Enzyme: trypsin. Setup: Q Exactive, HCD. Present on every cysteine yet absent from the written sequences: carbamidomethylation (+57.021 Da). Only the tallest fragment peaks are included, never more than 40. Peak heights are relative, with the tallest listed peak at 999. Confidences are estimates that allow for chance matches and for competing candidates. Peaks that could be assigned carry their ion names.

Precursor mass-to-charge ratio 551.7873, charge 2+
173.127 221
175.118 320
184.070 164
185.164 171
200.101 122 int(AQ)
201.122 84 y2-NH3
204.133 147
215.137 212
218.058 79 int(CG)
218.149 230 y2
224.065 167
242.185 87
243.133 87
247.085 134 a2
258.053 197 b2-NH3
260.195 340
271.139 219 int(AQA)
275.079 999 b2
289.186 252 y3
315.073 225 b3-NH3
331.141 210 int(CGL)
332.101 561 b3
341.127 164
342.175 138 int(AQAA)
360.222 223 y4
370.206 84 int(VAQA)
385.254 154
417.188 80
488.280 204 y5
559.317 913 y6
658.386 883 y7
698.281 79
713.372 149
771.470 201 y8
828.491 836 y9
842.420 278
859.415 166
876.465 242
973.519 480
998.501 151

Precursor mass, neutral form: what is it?
1101.560 Da = 2 × (m/z − 1.00728).

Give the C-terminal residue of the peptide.
Lysine (K)

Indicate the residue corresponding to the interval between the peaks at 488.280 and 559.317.
Gap: 71.037 | Match: alanine (A) | Residue mass: 71.037

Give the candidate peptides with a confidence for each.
{"NCGLVAQAAAK": "99%"}